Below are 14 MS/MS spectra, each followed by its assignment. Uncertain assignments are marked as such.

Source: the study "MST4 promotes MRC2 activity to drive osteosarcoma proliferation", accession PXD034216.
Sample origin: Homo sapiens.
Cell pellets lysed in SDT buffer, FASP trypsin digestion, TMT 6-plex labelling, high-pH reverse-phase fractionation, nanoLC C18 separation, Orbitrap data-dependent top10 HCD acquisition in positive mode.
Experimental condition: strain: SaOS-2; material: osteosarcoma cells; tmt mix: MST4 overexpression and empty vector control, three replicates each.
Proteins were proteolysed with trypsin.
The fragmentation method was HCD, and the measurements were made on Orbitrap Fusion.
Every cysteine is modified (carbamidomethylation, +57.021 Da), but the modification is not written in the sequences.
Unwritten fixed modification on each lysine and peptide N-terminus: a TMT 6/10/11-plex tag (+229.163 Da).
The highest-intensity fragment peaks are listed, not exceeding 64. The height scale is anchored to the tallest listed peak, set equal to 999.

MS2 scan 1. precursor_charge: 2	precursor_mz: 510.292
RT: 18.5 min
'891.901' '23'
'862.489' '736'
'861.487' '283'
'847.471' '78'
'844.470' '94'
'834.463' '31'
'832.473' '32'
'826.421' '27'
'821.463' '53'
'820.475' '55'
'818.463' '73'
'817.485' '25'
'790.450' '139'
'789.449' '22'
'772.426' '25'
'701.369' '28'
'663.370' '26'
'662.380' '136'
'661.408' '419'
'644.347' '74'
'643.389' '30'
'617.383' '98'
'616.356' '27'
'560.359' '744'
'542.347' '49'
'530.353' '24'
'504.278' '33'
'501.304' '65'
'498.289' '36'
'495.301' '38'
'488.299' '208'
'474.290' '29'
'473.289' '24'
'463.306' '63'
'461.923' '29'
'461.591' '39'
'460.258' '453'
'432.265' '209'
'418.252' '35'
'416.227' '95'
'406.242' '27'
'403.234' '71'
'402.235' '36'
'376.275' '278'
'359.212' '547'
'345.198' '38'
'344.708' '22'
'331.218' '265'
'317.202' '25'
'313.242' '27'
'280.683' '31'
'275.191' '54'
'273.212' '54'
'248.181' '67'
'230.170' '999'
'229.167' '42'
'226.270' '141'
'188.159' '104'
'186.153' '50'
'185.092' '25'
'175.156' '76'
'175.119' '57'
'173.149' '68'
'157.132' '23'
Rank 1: no reliable match

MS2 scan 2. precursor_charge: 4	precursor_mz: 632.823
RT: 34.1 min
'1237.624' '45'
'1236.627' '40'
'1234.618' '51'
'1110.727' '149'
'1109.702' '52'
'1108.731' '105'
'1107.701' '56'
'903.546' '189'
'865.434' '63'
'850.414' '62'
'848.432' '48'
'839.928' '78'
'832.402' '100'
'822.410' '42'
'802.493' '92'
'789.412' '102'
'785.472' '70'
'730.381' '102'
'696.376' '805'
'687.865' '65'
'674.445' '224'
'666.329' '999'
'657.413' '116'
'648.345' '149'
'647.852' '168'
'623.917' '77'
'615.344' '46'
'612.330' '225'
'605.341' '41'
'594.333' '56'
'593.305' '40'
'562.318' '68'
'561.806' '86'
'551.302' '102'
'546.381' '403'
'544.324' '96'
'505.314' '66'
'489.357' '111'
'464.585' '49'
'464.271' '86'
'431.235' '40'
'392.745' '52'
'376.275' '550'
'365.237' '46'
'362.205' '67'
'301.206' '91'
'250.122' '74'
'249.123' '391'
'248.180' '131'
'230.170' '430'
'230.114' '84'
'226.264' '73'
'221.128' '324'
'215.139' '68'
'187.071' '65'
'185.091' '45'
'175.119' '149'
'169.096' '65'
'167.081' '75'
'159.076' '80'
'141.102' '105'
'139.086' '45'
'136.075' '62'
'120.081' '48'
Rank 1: unassigned

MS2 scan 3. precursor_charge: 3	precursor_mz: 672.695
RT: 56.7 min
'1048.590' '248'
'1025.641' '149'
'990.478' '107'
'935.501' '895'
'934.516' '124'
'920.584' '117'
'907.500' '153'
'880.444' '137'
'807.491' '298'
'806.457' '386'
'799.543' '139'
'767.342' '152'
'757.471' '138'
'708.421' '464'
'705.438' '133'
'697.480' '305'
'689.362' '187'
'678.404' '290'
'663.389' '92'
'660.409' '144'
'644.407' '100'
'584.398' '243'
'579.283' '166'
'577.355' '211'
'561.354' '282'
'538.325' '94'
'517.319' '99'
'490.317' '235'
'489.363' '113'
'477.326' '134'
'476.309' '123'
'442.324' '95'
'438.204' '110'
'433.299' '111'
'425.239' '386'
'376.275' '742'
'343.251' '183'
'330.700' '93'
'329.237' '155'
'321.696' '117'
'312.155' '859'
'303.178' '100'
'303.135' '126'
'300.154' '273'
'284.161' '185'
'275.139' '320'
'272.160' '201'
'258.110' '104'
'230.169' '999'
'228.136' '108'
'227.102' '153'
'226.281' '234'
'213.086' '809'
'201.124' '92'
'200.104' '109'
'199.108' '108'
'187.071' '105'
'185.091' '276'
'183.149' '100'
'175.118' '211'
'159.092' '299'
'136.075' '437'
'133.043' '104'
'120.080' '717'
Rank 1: VIAALLQTMEDQGNQR
How sure: doubtful, 30%
Alternatives: anything else (leaning, 70%)
Peak annotations:
| m/z | ion |
|---|---|
| 175.12 | y1 |
| 303.18 | y2 |
| 329.24 | b1 |
| 442.32 | b2 |
| 584.40 | b4 |
| 697.48 | b5 |
| 230.17 | tag ion |

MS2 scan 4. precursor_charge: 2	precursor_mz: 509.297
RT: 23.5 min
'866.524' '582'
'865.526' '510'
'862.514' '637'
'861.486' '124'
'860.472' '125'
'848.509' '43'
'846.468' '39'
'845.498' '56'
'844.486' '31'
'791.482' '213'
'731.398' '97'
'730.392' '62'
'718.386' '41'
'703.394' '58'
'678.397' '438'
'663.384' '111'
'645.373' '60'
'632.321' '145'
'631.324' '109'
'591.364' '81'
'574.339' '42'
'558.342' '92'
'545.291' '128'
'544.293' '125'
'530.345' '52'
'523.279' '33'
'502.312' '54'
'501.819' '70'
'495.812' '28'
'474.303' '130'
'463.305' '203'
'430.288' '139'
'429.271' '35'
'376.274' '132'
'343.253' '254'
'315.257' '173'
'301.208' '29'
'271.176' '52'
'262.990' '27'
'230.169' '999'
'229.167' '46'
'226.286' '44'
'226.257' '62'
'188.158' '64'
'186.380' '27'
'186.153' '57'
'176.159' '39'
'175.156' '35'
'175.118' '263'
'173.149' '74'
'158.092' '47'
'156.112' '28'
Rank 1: AQDSVLR
How sure: fairly confident, 85%
Alternatives: anything else (doubtful, 15%)
Share of listed intensity explained: 25%
Species: Homo sapiens
Peak annotations:
| m/z | ion |
|---|---|
| 175.12 | y1 |
| 474.30 | y4 |
| 301.21 | b1 |
| 544.29 | b3 |
| 631.32 | b4 |
| 730.39 | b5 |
| 158.09 | y1-17 |
| 271.18 | y2-17 |
| 230.17 | tag ion |

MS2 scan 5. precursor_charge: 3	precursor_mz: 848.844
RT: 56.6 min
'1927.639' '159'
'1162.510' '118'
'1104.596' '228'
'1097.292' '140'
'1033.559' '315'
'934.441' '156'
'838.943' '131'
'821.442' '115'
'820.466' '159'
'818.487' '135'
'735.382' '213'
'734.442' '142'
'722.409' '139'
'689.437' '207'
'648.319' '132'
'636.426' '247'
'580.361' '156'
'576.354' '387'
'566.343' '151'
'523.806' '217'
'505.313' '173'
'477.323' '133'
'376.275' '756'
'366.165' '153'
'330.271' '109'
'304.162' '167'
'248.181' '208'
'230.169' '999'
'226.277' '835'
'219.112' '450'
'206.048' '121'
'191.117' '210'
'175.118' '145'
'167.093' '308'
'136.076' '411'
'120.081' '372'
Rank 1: unassigned

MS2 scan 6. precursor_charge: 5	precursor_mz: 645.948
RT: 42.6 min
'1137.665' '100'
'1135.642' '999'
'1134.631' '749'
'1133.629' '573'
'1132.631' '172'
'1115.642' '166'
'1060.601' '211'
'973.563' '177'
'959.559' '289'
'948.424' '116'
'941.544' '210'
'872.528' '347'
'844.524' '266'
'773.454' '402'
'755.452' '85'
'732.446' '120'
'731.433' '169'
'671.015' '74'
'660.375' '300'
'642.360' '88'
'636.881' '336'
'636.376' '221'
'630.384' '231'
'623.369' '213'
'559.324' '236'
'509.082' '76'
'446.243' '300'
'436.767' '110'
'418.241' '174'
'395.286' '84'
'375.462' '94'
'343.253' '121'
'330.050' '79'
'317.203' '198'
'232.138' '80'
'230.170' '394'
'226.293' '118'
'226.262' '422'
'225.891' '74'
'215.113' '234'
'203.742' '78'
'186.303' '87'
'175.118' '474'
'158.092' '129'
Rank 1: unknown

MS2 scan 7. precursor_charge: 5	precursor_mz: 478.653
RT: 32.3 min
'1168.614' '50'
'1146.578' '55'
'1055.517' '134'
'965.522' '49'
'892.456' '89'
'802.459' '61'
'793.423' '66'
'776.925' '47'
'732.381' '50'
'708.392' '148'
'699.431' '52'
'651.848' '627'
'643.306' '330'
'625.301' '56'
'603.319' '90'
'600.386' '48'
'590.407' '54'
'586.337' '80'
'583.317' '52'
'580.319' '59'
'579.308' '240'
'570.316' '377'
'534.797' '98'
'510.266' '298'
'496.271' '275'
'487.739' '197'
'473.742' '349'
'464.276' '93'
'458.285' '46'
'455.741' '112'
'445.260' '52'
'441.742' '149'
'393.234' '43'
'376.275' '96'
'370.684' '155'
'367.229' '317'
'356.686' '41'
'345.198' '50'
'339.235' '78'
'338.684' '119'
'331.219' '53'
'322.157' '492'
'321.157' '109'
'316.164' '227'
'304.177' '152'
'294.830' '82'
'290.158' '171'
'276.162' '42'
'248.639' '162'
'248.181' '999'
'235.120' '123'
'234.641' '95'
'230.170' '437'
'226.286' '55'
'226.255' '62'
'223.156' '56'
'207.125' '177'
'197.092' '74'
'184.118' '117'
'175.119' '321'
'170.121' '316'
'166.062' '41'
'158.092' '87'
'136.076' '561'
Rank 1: not identified

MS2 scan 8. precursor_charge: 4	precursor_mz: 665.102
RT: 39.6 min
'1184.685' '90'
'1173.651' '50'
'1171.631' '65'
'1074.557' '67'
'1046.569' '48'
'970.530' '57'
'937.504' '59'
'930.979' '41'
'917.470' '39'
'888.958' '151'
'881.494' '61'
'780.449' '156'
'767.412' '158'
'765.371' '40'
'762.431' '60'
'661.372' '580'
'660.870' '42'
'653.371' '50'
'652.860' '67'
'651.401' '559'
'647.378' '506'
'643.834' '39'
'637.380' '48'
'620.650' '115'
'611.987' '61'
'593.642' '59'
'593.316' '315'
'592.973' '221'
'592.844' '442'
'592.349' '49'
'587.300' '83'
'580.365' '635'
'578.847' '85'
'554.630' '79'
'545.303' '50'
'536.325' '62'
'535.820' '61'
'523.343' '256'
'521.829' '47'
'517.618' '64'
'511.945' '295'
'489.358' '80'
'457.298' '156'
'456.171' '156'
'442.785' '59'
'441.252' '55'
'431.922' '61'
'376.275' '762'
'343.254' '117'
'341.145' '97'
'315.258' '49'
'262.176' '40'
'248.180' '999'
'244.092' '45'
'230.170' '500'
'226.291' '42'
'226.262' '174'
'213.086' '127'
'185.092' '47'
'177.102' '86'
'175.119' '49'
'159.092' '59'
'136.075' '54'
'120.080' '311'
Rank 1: unknown

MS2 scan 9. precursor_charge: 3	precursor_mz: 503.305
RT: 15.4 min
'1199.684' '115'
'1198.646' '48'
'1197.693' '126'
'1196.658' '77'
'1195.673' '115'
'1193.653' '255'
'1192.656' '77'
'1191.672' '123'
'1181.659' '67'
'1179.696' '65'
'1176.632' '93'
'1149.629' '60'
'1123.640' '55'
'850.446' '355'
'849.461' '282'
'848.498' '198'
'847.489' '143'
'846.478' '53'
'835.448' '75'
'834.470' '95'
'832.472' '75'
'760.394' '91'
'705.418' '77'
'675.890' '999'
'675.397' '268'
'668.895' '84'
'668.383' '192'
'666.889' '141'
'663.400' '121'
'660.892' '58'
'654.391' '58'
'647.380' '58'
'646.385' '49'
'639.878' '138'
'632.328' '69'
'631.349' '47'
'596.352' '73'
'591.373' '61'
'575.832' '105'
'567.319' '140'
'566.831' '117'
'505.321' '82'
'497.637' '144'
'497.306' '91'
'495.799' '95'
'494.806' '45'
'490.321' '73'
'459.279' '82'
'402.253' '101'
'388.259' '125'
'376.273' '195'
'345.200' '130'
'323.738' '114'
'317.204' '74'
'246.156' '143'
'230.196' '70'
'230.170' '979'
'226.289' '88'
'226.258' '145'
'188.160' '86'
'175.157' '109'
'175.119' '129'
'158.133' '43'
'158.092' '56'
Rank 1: SKENTNK
How sure: leaning, 75%
Alternatives: anything else (doubtful, 25%)
Peak annotations:
| m/z | ion |
|---|---|
| 376.27 | y1 |
| 490.32 | y2 |
| 591.37 | y3 |
| 705.42 | y4 |
| 596.35 | y6^2+ |
| 317.20 | b1 |
| 402.25 | b3^2+ |
| 459.28 | b4^2+ |
| 566.83 | b6^2+ |
| 497.31 | p-18^3+ |
| 497.64 | p-17^3+ |
| 230.17 | tag ion |

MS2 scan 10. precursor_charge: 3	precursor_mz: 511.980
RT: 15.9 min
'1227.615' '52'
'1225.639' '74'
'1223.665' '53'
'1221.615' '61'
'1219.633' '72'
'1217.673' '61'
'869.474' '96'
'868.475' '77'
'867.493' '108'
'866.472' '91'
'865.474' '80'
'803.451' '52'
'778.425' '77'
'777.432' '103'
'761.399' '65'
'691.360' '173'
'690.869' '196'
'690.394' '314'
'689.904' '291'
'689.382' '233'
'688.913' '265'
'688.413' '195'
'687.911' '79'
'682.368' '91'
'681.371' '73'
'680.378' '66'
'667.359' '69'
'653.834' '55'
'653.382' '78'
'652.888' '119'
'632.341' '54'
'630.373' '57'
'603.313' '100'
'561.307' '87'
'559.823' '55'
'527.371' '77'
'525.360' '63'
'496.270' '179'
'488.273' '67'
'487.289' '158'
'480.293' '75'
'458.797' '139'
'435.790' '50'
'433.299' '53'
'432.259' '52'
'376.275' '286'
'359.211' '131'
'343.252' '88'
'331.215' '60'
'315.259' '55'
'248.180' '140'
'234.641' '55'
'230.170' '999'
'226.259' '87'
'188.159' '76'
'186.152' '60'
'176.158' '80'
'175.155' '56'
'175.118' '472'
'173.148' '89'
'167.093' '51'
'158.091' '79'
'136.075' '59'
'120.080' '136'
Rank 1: unassigned

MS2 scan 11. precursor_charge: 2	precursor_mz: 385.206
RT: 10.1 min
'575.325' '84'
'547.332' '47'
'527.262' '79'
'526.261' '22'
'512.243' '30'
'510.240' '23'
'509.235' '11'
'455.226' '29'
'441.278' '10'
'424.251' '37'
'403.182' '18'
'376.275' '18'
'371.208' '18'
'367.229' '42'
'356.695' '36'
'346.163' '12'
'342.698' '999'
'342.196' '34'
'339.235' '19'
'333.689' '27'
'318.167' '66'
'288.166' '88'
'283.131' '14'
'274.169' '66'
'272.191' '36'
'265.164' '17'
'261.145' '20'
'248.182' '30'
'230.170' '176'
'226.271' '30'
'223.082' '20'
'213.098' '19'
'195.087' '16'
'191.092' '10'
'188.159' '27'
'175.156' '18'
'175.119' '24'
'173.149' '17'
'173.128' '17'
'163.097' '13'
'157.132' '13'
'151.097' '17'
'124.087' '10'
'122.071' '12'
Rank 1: unidentified

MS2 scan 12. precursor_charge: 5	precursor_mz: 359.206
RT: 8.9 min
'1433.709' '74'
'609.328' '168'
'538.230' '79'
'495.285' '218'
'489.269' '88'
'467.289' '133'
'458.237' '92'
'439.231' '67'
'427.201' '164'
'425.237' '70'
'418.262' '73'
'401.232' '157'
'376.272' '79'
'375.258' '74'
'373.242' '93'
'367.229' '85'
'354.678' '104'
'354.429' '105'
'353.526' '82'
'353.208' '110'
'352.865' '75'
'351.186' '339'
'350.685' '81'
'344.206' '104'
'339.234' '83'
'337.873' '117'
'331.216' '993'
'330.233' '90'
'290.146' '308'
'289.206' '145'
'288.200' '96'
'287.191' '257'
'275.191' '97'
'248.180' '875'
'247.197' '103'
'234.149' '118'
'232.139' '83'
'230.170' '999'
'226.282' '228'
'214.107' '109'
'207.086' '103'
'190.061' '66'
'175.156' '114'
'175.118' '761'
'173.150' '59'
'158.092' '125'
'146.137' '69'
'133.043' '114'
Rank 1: not identified

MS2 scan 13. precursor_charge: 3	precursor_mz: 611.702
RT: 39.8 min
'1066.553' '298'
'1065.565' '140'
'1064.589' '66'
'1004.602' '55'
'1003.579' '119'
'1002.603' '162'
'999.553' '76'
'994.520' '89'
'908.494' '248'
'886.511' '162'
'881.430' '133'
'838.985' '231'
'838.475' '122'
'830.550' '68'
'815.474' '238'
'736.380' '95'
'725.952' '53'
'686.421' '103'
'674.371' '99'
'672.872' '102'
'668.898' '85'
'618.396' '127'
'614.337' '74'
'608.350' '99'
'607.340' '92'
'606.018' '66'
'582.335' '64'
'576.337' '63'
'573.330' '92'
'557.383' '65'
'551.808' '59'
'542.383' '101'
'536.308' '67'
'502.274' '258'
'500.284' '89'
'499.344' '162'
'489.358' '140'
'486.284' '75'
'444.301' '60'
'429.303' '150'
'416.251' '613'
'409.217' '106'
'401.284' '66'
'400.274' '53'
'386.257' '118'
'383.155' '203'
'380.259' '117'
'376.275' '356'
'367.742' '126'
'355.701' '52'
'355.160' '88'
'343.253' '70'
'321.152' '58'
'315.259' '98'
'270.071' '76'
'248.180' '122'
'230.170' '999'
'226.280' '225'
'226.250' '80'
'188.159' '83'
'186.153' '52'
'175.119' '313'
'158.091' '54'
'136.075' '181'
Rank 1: unknown

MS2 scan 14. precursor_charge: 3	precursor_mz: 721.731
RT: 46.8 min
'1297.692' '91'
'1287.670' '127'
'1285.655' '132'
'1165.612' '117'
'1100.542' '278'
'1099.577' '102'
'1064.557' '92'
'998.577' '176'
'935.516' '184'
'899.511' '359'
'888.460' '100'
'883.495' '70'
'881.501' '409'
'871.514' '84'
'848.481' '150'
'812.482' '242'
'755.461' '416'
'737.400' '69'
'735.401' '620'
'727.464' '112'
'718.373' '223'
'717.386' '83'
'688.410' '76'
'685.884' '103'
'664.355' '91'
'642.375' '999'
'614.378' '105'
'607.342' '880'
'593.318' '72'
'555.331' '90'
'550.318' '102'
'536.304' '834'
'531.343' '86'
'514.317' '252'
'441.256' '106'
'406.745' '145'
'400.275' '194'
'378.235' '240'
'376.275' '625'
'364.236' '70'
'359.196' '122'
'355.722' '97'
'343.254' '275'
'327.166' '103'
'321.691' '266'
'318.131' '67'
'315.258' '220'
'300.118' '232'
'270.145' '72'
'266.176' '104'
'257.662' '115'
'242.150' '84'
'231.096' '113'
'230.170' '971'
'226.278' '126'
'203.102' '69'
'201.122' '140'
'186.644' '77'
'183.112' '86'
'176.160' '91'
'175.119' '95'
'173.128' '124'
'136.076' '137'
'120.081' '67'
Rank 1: not identified